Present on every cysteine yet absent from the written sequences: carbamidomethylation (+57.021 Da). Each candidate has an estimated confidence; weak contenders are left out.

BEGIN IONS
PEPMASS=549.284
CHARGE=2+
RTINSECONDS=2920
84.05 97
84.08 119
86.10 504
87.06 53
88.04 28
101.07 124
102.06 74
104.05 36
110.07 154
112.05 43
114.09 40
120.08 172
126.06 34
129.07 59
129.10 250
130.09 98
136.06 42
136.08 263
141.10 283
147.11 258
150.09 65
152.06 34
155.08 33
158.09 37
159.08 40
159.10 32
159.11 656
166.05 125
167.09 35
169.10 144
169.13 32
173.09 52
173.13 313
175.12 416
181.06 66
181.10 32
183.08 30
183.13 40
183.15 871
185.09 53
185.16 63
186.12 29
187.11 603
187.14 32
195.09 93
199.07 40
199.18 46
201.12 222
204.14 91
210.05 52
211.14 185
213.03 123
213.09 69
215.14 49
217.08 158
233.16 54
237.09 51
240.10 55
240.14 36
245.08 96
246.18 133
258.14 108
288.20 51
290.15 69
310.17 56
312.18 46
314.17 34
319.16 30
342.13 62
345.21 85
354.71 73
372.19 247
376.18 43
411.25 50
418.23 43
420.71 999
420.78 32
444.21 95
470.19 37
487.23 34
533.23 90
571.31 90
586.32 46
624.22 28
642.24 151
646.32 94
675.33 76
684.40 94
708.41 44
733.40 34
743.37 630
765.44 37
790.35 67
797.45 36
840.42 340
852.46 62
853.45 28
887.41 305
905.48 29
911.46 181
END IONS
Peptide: SVAPPLNEDR (0.99)
Mods: none
Molecular formula: C46H76N14O17
Calculated monoisotopic mass: 1096.5513 Da
Share of listed intensity explained: 53%
Backbone bonds with an ion: 7 of 9
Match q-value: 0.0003
From protein: Histidine ammonia-lyase (haly-1, Q20502)
Location: 601-610
Taxon: Caenorhabditis elegans
Neutral mass: 1096.553 Da
Order not fixed by the main ion series: S1-V2, N7-E8
Annotated peaks:
ion	m/z
imm E-18	84.05
imm L/I	86.10
imm N	87.06
imm D	88.04
imm E	102.06
y1-17	158.09
a2	159.11
b2-18	169.10
y1	175.12
internal PL-28	183.15
b2	187.11
internal PL	211.14
internal ED-28	217.08
b3-18	240.14
internal ED	245.08
b3	258.14
y2	290.15
y6^2+	372.19
y7^2+	420.71
y4	533.23
y5	646.32
y6	743.37
y7	840.42
y8	911.46

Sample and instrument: The study covers Caenorhabditis elegans and Homo sapiens. Proteins were digested with trypsin. Mass spectrometer: Q Exactive HF. Fragmentation method: HCD.